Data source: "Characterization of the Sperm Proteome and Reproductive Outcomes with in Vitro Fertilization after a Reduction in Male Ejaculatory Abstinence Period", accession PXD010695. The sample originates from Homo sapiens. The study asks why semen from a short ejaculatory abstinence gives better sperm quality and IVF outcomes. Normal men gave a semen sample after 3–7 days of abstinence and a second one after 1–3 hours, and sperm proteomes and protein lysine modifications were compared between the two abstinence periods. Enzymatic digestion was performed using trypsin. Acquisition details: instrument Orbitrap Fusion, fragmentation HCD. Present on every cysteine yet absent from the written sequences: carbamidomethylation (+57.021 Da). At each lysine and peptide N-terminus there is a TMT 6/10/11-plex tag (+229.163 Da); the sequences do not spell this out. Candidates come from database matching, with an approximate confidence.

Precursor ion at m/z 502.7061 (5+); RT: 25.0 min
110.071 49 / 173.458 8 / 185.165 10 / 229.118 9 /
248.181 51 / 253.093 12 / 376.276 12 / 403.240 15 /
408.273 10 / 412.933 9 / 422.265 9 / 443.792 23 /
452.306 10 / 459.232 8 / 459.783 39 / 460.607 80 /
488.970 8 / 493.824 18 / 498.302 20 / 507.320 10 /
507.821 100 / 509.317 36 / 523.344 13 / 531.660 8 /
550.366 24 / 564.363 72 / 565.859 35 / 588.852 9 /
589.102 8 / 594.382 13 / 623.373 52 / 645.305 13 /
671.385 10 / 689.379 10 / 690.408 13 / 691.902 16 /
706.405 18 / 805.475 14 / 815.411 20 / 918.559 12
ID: MGIEKLDILTELKYR (0.60)
Peak assignments:
422.265 y8+++
460.607 y9+++
498.302 y10+++
509.317 b5++
565.859 b6++
623.373 b7++
690.408 y9++